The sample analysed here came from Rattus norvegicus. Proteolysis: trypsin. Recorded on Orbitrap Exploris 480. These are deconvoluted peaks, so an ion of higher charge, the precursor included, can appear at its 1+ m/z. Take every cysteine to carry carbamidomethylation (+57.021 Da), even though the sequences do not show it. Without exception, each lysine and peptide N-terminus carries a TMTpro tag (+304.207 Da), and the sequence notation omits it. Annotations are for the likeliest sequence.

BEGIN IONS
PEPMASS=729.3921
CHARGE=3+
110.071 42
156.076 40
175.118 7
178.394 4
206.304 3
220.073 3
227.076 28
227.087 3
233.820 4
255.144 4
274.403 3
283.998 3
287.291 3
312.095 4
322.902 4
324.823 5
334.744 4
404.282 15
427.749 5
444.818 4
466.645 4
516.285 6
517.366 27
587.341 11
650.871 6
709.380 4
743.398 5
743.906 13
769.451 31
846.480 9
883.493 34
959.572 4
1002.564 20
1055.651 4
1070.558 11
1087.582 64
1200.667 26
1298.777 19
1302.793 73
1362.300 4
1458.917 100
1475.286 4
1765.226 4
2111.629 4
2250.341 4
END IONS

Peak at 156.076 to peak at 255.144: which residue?
Here the gap is 99.068, a match for valine (V) with its residue mass of 99.068.

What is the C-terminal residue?
H = histidine.

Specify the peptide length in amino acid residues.
Its length is 17 residues.

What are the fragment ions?
110.07 imm. H, 156.08 y1+, 255.14 y2+, 404.28 b1+, 517.37 b2+, 743.40 b11++, 769.45 b4+, 883.49 b5+, 1070.56 b7-NH3+, 1087.58 b7+, 1200.67 b8+

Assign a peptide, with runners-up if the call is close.
#1 VIHDNFGIVEGLMTTVH (confidence 99%)